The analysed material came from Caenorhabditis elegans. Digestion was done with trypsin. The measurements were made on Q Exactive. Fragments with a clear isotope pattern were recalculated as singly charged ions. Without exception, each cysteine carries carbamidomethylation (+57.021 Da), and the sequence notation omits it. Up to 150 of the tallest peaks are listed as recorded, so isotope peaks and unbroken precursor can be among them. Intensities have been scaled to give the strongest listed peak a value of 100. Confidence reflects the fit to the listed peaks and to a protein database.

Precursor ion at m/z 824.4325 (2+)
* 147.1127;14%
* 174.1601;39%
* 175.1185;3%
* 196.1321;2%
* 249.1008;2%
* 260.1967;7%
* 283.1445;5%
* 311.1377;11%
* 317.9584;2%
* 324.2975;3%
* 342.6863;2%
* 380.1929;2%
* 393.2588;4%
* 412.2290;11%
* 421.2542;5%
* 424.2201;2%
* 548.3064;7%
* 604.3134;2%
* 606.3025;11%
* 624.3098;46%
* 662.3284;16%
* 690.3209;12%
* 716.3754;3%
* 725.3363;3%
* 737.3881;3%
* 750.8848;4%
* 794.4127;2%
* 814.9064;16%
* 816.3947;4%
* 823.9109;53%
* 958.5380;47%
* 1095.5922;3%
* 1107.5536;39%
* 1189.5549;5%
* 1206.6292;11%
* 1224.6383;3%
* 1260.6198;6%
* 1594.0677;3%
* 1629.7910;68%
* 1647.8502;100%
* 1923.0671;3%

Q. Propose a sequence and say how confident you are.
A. FYLEHPSAMLAQLK [confident, 99%]

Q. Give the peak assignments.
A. y1 = 147.1127; y2 = 260.1967; a2 = 283.1445; b2 = 311.1377; int(LEH) = 380.1929; b3 = 424.2201; y10++ = 548.3064; y11-NH3++ = 604.3134; a5 = 662.3284; b5 = 690.3209; y13++ = 750.8848; y9 = 958.5380; y10 = 1095.5922; b10 = 1189.5549; y11-H2O = 1206.6292; y11 = 1224.6383; b11 = 1260.6198; parent = 1647.8502

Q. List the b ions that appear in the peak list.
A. b2, b3, b5, b10 and b11.